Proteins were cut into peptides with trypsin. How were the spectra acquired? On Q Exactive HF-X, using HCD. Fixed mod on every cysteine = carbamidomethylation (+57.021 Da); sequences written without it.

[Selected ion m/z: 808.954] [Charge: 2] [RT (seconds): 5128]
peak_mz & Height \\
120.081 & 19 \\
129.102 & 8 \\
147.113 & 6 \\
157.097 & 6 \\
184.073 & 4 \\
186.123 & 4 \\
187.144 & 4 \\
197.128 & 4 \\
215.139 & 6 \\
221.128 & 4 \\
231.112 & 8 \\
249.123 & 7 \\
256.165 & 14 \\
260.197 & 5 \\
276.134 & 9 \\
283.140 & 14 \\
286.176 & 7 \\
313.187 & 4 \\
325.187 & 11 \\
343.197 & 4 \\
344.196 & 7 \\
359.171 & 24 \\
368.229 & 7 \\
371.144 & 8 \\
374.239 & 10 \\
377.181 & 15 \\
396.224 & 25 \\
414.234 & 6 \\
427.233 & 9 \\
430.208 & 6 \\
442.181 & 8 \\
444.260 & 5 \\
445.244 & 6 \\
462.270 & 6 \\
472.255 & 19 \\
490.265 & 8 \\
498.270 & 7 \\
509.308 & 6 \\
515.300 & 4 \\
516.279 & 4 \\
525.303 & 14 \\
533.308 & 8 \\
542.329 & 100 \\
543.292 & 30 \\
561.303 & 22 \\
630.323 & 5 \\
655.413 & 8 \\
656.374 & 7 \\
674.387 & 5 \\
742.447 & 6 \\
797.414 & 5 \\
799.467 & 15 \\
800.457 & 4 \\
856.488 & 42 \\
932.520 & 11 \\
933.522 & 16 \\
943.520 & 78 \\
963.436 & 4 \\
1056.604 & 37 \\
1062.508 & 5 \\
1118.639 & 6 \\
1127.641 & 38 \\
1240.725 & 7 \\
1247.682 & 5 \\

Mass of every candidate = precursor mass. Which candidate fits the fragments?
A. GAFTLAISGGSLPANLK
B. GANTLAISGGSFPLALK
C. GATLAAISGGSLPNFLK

The answer is A. Matching b and y ions: 17 for A, 2 for B and 5 for C.

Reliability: 0.99
Explained peaks:
  542.33 y5
  943.52 y10
  856.49 y9
  1127.64 y12
  1056.60 y11
  543.29 b6-H2O
  396.22 internal LPAN
  359.17 b4-H2O
  561.30 b6
  120.08 Imm-F
  377.18 b4
  799.47 y8
  525.30 y5-NH3
  283.14 internal PAN
  374.24 y3
  276.13 b3
  655.41 y6
  533.31 a6
  490.27 b5
  129.10 y1-H2O
  231.11 internal FT-H2O
  249.12 internal FT
  656.37 b7-H2O
  1240.73 y13
  286.18 internal TLA
  742.45 y7
  462.27 a5
  147.11 y1
  215.14 internal TL
  674.39 b7
  260.20 y2
  221.13 internal FT-CO
  197.13 internal TL-H2O
  187.14 internal TL-CO